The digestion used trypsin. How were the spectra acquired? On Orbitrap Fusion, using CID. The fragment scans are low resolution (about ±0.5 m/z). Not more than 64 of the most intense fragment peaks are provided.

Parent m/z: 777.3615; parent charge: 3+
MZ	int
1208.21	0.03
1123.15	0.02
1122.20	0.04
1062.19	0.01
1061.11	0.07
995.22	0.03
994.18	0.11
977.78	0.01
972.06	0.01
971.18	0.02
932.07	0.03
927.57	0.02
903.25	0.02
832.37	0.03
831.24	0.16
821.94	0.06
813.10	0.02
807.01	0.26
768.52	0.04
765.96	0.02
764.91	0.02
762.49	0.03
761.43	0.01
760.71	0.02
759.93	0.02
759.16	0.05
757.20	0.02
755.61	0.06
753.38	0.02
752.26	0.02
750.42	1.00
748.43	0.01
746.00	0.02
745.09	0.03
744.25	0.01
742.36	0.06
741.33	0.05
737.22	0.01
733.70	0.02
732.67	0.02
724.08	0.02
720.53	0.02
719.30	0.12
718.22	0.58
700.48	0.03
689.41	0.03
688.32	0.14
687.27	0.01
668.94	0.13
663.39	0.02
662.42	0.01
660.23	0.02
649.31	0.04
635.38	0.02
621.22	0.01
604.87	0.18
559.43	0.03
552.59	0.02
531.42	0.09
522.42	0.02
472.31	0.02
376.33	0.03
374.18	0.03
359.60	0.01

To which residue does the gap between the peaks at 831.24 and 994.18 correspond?
The separation is 162.94, consistent with tyrosine (Y) at residue mass 163.06.

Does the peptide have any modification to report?
Yes, a TMT 6/10/11-plex tag on the N-terminus and oxidation on M6.

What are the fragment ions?
531.42 is b7++ or a3+, 604.87 is b8++, 668.94 is b9++, 688.32 is b4+, 689.41 is b4+ iso1, 718.22 is y6+, 719.30 is y6+ iso1, 741.33 is b10-H2O++, 750.42 is b10++, 807.01 is b11++, 821.94 is y13++, 831.24 is y7+, 832.37 is y7+ iso1, 994.18 is y8+, 995.22 is y8+ iso1, 1122.20 is y9+, 1123.15 is y9+ iso1, 1208.21 is b8+

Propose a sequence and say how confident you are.
[TMT6plex]-ELSEPM[Oxidation]EFQYLPDTDDR
Confidence: near certain, 99%
Competing matches: n/a

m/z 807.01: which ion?
m/z: 807.01 | Ion: b11++ | Description: the first 11 residues (ELSEPMEFQYL), charge 2+

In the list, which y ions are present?
y6, y7, y8, y9 and y13.

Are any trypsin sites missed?
It has none.

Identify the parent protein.
Transcription factor p65 (RELA, Q04206), residues 279 to 295.